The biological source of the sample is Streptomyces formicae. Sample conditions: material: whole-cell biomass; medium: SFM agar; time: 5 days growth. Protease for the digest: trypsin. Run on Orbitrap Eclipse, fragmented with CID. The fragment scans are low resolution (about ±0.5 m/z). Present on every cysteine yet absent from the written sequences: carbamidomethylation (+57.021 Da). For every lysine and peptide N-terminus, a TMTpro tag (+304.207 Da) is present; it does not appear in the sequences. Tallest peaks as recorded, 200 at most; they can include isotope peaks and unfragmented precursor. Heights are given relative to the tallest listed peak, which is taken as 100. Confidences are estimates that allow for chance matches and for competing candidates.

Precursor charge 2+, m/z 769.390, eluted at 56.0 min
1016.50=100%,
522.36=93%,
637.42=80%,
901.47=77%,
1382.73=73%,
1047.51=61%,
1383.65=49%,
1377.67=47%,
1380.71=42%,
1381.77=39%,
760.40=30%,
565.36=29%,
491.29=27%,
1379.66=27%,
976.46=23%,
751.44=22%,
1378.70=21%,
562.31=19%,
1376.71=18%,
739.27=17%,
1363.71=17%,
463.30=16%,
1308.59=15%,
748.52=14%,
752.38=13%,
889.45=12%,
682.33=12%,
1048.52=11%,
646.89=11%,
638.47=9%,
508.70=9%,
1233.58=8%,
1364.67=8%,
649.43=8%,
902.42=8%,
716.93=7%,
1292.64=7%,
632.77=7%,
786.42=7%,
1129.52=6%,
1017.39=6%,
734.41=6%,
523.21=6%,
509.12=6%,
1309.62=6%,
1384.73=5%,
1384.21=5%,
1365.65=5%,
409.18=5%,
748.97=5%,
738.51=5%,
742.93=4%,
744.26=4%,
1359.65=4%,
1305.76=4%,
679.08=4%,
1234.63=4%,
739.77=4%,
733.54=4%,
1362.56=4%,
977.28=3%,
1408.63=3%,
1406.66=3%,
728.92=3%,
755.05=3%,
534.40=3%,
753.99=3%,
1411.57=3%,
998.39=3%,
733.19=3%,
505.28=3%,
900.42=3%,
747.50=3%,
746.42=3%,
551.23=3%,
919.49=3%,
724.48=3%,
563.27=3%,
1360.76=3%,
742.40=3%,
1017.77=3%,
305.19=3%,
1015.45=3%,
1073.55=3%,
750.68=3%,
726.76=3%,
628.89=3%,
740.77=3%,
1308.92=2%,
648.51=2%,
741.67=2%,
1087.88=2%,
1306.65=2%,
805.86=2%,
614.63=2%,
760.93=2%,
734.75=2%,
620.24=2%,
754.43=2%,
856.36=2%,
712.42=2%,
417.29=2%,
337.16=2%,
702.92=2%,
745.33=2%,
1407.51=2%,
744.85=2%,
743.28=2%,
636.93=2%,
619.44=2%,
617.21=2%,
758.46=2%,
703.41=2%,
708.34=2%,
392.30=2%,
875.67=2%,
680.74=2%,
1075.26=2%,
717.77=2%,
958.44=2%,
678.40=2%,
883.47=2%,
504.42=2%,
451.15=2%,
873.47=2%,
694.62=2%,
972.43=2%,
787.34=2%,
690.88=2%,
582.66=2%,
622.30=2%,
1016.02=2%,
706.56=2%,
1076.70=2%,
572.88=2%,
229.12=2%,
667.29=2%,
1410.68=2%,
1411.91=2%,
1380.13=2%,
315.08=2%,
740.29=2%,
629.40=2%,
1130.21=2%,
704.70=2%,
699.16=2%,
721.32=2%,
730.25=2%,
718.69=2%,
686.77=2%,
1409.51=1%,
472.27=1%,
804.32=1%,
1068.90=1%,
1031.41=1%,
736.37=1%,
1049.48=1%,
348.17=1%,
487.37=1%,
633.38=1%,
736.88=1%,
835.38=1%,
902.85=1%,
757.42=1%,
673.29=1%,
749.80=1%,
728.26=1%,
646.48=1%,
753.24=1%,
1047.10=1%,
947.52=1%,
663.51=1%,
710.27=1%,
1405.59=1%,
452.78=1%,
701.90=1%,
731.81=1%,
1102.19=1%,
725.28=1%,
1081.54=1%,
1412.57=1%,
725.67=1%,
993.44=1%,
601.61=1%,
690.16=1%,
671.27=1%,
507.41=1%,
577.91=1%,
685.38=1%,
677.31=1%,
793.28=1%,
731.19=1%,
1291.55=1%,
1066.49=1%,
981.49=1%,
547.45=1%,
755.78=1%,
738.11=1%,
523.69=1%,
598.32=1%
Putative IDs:
* WASHDDLYAR (secure)
Calculated mass: 1536.7646 Da
Matched intensity: 50%
Backbone bonds with an ion: 9 of 9
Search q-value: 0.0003
Protein match: Dolichol-phosphate mannosyltransferase in lipid-linked oligosaccharide synthesis cluster (KY5_0150c, A0A291Q0Y8)
Residues: 91-100
Order not shown by the fragments: none
Marked peaks:
1016.50 b6
522.36 y4
637.42 y5
901.47 b5
1047.51 y9
760.40 p-H2O(2+)
565.36 b7(2+)
491.29 b1
976.46 y8
562.31 b2
1363.71 b9
463.30 a1
752.38 y6
889.45 y7
682.33 b9(2+)
1048.52 y9+i
646.89 b8(2+)
638.47 y5+i
508.70 b6(2+)
1364.67 b9+i
649.43 b3
902.42 b5+i
1292.64 b8
786.42 b4
1129.52 b7
1017.39 b6+i
734.41 y6-H2O
523.21 y4+i
409.18 y3
977.28 y8+i
534.40 a2
505.28 y4-NH3
563.27 b2+i
787.34 b4+i
753.24 y6+i